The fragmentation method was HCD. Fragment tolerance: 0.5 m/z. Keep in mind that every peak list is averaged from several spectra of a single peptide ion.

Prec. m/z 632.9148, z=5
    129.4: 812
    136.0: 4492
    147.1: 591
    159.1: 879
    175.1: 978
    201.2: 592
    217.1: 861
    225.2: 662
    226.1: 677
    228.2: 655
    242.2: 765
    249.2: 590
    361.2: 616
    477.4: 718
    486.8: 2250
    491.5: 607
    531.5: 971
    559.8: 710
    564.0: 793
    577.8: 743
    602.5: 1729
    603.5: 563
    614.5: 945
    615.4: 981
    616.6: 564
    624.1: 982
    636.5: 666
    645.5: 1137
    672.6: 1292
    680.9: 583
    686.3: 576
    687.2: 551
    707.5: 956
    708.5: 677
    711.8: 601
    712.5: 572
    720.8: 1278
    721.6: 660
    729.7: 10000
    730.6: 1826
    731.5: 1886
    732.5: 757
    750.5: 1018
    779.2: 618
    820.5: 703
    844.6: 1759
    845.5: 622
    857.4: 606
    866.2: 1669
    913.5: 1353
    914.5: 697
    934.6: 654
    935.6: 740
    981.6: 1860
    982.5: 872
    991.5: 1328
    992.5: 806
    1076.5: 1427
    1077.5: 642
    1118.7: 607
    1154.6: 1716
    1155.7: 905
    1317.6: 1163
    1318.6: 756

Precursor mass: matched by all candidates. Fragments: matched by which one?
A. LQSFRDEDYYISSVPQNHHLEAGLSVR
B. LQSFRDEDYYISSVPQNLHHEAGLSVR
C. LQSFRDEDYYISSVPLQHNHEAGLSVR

Answer: A
Match counts for b and y ions: 23 for A, 20 for B and 21 for C.

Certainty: secure, 99%
Marked peaks: 136.0 [imm. Y], 175.1 [y1], 225.2 [b2-NH3], 242.2 [b2], 361.2 [y3], 486.8 [y13 3+], 491.5 [y9 2+], 531.5 [y5], 559.8 [y10 2+], 602.5 [y6], 603.5 [y6 M+1], 614.5 [b5-H2O], 615.4 [b5-NH3 or y17 3+], 680.9 [y12 2+], 729.7 [y13 2+], 731.5 [y7], 732.5 [y7 M+1], 779.2 [y14 2+], 844.6 [y8], 845.5 [y8 M+1], 866.2 [y16 2+], 981.6 [y9], 982.5 [y9 M+1], 991.5 [b8], 992.5 [b8 M+1], 1118.7 [y10], 1154.6 [b9], 1155.7 [b9 M+1], 1317.6 [b10], 1318.6 [b10 M+1]